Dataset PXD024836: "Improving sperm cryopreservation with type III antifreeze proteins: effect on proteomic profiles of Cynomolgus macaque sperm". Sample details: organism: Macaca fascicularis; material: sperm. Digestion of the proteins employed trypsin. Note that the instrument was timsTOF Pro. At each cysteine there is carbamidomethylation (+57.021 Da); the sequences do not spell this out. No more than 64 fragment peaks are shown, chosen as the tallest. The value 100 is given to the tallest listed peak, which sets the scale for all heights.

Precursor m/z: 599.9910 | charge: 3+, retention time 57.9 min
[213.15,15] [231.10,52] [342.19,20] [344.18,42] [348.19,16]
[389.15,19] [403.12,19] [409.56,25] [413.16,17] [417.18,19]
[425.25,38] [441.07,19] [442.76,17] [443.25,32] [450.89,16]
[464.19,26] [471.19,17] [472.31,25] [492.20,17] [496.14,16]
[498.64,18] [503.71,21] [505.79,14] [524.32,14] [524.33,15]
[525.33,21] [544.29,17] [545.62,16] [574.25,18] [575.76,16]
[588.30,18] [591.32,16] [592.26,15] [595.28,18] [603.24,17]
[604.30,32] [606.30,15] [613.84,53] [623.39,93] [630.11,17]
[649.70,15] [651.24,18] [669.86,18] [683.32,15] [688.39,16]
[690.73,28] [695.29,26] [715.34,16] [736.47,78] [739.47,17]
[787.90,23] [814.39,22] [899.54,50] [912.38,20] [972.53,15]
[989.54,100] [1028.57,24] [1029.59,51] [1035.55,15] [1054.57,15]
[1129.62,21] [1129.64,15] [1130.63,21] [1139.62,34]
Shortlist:
  TELVEPTEYLVVHLR: 99%
Modifications: none
Precursor mass error: -8.9 ppm
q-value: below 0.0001
Observed mass: 1796.951 Da
Order not fixed by the main ion series: T1-E2, T7-E8, V12-R15
Ion assignments: 623.39 is y5 | 736.47 is y6 | 613.84 is y10 2+ | 231.10 is b2 | 899.54 is y7 | 344.18 is b3 | 604.30 is internal PTEYL | 443.25 is b4 | 1129.62 is y9 | 524.33 is y4 | 505.79 is y8-H2O 2+